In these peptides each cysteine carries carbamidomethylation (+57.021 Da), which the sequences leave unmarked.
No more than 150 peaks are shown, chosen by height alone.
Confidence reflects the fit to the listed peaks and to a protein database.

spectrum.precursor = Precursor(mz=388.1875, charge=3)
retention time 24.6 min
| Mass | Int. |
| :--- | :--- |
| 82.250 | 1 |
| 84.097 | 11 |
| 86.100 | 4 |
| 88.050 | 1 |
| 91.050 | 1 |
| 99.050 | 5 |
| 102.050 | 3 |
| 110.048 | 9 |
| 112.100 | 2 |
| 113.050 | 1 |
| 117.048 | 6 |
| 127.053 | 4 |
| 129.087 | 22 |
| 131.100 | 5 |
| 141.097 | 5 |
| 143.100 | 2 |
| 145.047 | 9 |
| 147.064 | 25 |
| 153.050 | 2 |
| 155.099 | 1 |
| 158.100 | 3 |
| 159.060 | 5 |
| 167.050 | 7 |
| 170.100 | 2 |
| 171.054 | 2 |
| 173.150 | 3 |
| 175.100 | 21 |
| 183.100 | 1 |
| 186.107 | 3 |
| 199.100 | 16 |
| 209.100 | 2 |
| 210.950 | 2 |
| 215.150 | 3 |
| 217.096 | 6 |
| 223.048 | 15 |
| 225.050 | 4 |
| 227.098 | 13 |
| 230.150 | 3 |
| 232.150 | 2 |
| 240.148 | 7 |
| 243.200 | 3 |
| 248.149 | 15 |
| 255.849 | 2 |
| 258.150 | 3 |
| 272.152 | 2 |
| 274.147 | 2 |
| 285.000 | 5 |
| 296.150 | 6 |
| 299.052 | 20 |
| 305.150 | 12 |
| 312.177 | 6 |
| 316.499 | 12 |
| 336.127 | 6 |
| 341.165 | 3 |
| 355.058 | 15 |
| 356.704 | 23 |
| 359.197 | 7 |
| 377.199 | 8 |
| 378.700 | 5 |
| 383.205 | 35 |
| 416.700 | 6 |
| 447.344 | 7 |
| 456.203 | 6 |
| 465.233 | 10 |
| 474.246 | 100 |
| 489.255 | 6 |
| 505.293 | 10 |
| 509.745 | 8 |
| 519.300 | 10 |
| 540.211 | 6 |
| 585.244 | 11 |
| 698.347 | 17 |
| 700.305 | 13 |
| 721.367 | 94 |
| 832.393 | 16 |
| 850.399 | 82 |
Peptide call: GSAPESEKETK (0.90)
PTMs: none; Elemental formula: C47H79N13O21; Theoretical neutral mass: 1161.5513 Da; Precursor error: -9.2 ppm; Intensity explained: 30%; Bonds covered: 5 of 10; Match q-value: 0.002; Source protein: Mast cell carboxypeptidase A (CPA3, P15088); Protein's organism: Homo sapiens; Neutral mass: 1161.541 Da; Residues the ladder does not order: G1-S2, A3-P4, S6-E7, E9-K11
Labelled peaks:
y2-H2O 230.150
y3 377.199
y7-H2O^2+ 416.700
y8-H2O^2+ 465.233
y4 505.293
y9^2+ 509.745
int PESEKE 700.305
y6 721.367
y7-H2O 832.393
y7 850.399

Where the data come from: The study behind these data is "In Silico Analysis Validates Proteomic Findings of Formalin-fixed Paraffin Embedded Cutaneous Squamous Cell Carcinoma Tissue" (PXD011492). Biological source: Homo sapiens. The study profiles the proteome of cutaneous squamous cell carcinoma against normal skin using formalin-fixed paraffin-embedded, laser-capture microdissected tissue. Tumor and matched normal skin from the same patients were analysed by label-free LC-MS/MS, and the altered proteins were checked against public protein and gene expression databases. Sample conditions: material: skin tissue, formalin-fixed paraffin-embedded, laser-capture microdissected; clinical group: normal skin. Digestion of the proteins employed trypsin. Instrument for these spectra: LTQ Orbitrap.